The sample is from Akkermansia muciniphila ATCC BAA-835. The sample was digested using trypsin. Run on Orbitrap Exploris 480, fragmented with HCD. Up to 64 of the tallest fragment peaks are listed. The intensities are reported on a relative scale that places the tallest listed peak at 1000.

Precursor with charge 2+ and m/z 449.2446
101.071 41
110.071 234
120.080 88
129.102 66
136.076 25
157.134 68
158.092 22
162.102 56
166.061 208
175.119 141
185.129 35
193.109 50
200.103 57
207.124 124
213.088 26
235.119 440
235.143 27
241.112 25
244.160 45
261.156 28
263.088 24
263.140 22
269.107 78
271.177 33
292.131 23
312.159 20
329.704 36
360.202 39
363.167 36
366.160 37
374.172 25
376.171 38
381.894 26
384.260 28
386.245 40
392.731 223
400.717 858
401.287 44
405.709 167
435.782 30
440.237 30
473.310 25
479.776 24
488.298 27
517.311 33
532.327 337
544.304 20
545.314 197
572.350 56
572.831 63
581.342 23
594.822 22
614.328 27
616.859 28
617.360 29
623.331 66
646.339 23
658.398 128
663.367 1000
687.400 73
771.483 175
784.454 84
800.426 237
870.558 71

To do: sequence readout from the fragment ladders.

Precursor m/z 449.2446, charge 2+, neutral mass 896.475 Da.

With water plus a proton (19.018) as the starting point, the y ladder from the C-terminus reads:
y1 175.119: +156.101 = R
y3 401.287: +226.168 = possibly L/I + L/I
y4 532.327: +131.040 = M
y5 663.367: +131.040 = M
y6 800.426: +137.059 = H
Beyond the last y ion, up to the whole peptide (MH+): 97.06 = P

We read the b series from the N-terminus, starting from a proton (1.007):
b2 235.119: +234.112 = a mass that would fit A + Y, or F + S, or H + P
b3 366.160: +131.041 = M

Putting the steps together: PHMM<226.168>R. This is not a full sequence.

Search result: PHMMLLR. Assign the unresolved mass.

The gap of 226.168 is LL, calculated 226.168.
The peptide's calculated mass is 896.472 Da.

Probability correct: 0.98
Interpreted peaks: 110.071 = imm. H, 158.092 = y(1)-NH3, 175.119 = y(1), 207.124 = a(2), 235.119 = b(2), 241.112 = HM-CO internal, 263.088 = MM internal, 269.107 = HM internal, 271.177 = y(2)-NH3, 366.160 = b(3), 376.171 = MML internal, 384.260 = y(3)-NH3, 400.717 = y(6)²⁺, 401.287 = y(3), 440.237 = parent-H2O²⁺, 532.327 = y(4), 646.339 = y(5)-NH3, 663.367 = y(5), 800.426 = y(6)